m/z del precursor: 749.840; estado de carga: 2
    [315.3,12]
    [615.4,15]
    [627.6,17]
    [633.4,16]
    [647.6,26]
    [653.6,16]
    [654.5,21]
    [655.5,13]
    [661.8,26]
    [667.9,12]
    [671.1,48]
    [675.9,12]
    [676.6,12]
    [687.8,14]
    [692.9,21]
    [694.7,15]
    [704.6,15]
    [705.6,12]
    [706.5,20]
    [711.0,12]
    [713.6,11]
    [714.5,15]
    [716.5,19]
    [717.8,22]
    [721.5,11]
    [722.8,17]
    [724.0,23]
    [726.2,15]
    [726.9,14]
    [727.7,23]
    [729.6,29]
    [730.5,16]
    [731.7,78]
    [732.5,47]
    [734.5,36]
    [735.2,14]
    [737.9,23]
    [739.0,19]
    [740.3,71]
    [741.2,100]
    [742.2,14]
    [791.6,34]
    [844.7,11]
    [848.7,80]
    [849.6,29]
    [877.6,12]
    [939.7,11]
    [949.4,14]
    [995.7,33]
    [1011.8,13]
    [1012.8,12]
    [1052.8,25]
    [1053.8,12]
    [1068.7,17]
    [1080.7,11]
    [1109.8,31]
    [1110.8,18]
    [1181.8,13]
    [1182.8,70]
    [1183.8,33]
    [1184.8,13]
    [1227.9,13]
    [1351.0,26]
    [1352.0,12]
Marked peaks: 647.6 = y_6, 734.5 = y_7, 791.6 = y_8, 848.7 = y_9, 995.7 = y_10, 1052.8 = y_11, 1109.8 = y_12, 627.6 = y_14++, 671.1 = y_15++, 714.5 = y_16++, 1080.7 = b_14, 716.5 = y_7-H2O, 633.4 = b_8-H2O, 741.2 = parent-H2O++, 849.6 = y_9 M+1, 1053.8 = y_11 M+1, 1110.8 = y_12 M+1
Proposed sequence: ASSGSGGFGGSGGNMLR
ID confidence: 0.99
Alternative assignments: nothing close
PTMs: none; Formula: C59H95N21O23S; Backbone bonds with an ion: 11 of 16; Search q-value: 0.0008; Neutral mass: 1497.665 Da

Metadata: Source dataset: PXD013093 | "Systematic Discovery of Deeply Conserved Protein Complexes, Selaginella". In terms of species, the sample is from Selaginella moellendorffii. Experimental condition: run type: fraction series; material: green tissue; extract: native protein extract, size exclusion chromatography; fraction: SEC fraction 04. Digestion protease: trypsin. Mass spectrometer used: Orbitrap Fusion Lumos. The fragment scans are low resolution (about ±0.5 m/z).